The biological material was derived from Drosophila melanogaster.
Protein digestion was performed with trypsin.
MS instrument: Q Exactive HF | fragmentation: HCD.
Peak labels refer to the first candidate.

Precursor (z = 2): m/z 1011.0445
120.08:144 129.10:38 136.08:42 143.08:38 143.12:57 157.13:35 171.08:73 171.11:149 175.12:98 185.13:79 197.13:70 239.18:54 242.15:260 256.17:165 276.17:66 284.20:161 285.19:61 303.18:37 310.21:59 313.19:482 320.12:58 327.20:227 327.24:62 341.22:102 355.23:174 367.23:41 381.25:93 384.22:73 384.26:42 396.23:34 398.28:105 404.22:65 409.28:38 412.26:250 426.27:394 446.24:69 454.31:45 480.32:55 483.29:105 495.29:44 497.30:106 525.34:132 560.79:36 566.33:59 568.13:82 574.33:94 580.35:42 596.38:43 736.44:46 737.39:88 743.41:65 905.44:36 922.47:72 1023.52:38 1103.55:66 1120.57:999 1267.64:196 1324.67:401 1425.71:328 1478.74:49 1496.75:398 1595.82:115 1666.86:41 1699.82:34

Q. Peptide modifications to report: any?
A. No reportable modification.

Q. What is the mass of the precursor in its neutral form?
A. From (m/z − 1.00728) × 2 we get 2020.074 Da.

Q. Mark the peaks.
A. {"immonium F": 120.08, "immonium Y": 136.08, "int AA": 143.08, "a2": 143.12, "int AI-CO": 157.13, "b2": 171.11, "y1": 175.12, "int AI": 185.13, "int LQ": 242.15, "int AIA": 256.17, "y2": 276.17, "b3": 284.20, "int AAVA": 313.19, "int AIAA": 327.20, "a4": 327.24, "b4": 355.23, "a5": 398.28, "y3": 404.22, "b5": 426.27, "b6": 525.34, "y10++": 560.79, "y5": 574.33, "b7": 596.38, "b9-H2O": 736.44, "y6": 737.39, "y8": 922.47, "y9": 1023.52, "y10-NH3": 1103.55, "y10": 1120.57, "y11": 1267.64, "y12": 1324.67, "y13": 1425.71, "y14-H2O": 1478.74, "y14": 1496.75, "y15": 1595.82, "y16": 1666.86}

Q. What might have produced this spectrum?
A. VAIAAVATGFPTGQYGLQTR 99%